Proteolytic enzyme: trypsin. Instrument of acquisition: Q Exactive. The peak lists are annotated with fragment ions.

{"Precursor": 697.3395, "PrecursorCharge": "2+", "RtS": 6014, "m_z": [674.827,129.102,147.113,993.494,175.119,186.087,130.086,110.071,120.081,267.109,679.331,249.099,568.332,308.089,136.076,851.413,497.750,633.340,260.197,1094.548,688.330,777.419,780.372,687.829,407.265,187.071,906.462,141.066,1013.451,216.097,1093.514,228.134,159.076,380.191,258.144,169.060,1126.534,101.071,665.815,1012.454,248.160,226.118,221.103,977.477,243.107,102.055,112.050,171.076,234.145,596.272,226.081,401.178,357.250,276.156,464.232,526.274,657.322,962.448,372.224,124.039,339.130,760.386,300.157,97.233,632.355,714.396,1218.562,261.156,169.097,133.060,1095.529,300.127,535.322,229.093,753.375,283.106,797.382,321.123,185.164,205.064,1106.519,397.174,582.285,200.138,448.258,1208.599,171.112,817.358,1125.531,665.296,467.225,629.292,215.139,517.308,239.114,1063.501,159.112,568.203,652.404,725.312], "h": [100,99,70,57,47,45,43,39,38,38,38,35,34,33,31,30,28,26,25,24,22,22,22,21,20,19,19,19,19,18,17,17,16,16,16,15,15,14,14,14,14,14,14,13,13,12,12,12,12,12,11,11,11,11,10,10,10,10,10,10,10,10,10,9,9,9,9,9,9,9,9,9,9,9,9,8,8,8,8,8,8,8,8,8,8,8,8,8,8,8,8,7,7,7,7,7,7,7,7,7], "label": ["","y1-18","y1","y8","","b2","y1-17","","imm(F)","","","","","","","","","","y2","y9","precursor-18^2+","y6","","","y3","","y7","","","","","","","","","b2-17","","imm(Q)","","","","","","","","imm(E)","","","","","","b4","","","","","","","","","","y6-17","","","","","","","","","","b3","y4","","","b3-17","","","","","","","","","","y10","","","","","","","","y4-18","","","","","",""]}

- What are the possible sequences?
  ANNTSENQQFLK [secure]
Apparently also in the isolation window: DALNQATSQTESK/2 at m/z 696.83, with b2 187.071, y2 234.145, b3 300.157, y4 464.232, y7 780.372, y8 851.413, y10 1093.514